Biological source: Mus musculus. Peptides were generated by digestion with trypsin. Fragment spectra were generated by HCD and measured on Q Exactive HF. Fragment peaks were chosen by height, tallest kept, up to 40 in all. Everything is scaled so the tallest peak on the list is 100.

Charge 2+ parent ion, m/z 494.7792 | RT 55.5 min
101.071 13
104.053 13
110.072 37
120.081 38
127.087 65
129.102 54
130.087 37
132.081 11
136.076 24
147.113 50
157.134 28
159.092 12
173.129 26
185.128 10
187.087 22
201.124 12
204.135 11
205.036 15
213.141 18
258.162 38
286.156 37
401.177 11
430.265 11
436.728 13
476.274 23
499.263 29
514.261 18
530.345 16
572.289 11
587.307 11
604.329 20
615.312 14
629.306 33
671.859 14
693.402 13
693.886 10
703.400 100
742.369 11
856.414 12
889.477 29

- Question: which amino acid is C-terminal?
  Lysine [K].

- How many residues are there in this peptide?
  8 residues in total.

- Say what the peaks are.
  147.113: y1 | 476.274: y4 | 604.329: y5 | 703.400: y6 | 889.477: y7 | 286.156: b2 | 129.102: y1-H2O | 130.087: y1-NH3 | 587.307: y5-NH3 | 436.728: y7-NH3²⁺ | 258.162: a2 | 101.071: immonium Q | 159.092: immonium W

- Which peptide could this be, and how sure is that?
  VWVQSLEK 99%

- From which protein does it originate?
  Cyclic AMP-dependent transcription factor ATF-2 (Atf2, P16951), residues 357 to 364.

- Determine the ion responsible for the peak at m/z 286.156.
  The identity of the m/z 286.156 peak is b2: the first 2 residues (VW), charge 1+.

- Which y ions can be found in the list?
  y1, y4, y5, y6 and y7.

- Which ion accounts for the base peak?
  At m/z 703.400 the ion is y6, which denotes the last 6 residues (VQSLEK), charge 1+.